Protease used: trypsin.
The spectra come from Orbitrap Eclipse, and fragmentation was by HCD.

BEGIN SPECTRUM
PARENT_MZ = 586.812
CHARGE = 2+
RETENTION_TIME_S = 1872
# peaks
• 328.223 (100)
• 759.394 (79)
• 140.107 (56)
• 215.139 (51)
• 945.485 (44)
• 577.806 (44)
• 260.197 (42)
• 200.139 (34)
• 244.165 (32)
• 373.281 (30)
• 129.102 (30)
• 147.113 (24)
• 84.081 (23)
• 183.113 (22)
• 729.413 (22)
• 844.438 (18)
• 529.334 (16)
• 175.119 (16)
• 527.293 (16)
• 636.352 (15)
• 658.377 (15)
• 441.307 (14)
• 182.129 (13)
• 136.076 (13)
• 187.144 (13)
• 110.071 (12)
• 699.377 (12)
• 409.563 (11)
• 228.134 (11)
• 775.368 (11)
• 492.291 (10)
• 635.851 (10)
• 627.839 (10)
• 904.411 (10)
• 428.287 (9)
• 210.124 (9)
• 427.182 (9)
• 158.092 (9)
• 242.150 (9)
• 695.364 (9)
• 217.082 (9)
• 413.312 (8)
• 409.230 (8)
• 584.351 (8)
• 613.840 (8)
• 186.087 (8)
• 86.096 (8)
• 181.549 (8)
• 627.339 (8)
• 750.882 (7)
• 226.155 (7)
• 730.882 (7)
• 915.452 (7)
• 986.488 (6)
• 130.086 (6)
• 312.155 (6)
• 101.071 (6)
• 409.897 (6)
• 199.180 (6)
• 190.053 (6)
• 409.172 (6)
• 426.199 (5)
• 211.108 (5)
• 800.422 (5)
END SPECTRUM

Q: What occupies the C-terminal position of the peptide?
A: Residue: lysine (K).

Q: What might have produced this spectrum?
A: QVTDAETK(+56.03)PK (0.90)

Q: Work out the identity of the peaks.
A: 147.113 y1+, 244.165 y2+, 428.287 y3+, 529.334 y4+, 658.377 y5+, 729.413 y6+, 844.438 y7+, 945.485 y8+, 228.134 b2+, 129.102 y1-H2O+, 130.086 y1-NH3+, 226.155 y2-H2O+, 210.124 b2-H2O+, 211.108 b2-NH3+, 312.155 b3-NH3+, 426.199 b4-H2O+, 427.182 b4-NH3+, 101.071 a1+, 200.139 a2+, 577.806 prec-H2O++, 84.081 Imm-K-NH3

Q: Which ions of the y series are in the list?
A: y1, y2, y3, y4, y5, y6, y7 and y8.

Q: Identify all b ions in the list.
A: b2.